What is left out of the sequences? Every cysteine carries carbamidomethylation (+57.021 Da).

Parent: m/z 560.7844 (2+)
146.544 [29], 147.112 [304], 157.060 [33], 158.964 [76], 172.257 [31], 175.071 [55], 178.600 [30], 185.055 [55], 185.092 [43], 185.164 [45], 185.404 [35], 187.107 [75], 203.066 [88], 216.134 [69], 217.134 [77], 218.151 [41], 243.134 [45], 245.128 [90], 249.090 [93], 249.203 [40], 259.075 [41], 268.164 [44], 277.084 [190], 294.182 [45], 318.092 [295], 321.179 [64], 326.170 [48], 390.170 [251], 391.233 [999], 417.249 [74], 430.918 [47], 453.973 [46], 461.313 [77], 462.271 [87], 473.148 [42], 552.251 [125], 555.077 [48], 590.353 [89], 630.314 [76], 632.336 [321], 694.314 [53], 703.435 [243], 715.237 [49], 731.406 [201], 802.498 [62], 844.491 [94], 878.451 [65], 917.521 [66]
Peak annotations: 147.11 is y1 +K | 417.25 is y4 +AAQ | 632.34 is y6 +SQ | 731.41 is y7 +V | 844.49 is y8 +L | 277.08 is b2 +M(ox)E | 390.17 is b3 +L | 259.08 is b2-H2O | 326.17 is b3-CH4SO | 249.09 is a2
ID: M(ox)ELVSQAAQK, very high, 98%
Mods: oxidation on M1; Formula: C46H81N13O17S; Backbone bonds with an ion: 5 of 9; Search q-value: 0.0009

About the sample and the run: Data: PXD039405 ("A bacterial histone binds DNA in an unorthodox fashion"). Proteins were subjected to digestion with trypsin. Precursors were fragmented using HCD.